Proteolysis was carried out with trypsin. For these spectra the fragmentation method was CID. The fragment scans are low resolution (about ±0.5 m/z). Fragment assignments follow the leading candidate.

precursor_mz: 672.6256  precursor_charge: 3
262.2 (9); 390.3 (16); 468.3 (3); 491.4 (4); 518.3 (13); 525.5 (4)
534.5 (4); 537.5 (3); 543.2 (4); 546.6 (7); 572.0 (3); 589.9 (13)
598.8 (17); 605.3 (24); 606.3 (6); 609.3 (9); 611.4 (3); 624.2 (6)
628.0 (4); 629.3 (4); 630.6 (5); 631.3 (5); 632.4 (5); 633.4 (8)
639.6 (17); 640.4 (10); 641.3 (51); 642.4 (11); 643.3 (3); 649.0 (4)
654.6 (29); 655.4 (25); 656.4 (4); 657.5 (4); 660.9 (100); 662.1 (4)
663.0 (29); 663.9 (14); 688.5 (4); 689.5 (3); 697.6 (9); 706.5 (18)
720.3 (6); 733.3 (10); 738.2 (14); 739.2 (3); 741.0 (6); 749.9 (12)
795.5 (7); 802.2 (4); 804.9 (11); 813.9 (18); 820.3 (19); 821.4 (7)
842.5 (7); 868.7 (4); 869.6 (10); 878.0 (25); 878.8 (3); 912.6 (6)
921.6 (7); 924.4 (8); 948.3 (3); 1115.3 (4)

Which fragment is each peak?
262.2 -> y2, 390.3 -> y4, 518.3 -> y5, 605.3 -> y6, 733.3 -> y7, 820.3 -> y8, 611.4 -> y12^2+, 639.6 -> y13^2+, 738.2 -> b7, 924.4 -> b9, 491.4 -> b10^2+, 598.8 -> b12^2+, 706.5 -> b14^2+, 749.9 -> b15^2+, 813.9 -> b16^2+, 842.5 -> b17^2+, 878.0 -> b18^2+, 720.3 -> b7-H2O, 589.9 -> b12-H2O^2+, 633.4 -> b13-H2O^2+, 804.9 -> b16-H2O^2+, 606.3 -> y6 isotope, 739.2 -> b7 isotope, 821.4 -> y8 isotope

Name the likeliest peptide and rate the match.
#1 EHGAEDVGEGSQSQSQGASR | confident, 99%

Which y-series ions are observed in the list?
y2, y4, y5, y6, y7, y8, y12 and y13.